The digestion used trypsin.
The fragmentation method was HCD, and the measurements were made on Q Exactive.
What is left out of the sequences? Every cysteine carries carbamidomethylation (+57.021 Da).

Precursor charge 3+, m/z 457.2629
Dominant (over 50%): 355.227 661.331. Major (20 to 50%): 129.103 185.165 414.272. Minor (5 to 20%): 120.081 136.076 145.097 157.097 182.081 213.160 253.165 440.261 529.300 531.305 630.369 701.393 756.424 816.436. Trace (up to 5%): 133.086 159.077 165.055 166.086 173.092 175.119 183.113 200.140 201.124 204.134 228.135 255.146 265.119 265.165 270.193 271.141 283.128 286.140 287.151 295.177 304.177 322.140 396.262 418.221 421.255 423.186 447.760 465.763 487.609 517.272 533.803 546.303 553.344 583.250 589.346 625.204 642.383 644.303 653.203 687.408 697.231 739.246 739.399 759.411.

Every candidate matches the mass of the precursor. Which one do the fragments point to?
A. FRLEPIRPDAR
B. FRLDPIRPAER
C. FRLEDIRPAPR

Choice C, FRLEDIRPAPR. b and y ions matched in the spectrum: 4 for A, 3 for B and 8 for C.

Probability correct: 0.95
Peak assignments: imm F = 120.081 | y1 = 175.119 | y2-NH3 = 255.146 | internal-RL = 270.193 | b2-NH3 = 287.151 | b2 = 304.177 | y6 2+ = 355.227 | y4 = 440.261 | b7 2+ = 465.763 | y9 2+ = 533.803 | b4 = 546.303 | b5-NH3 = 644.303 | b5 = 661.331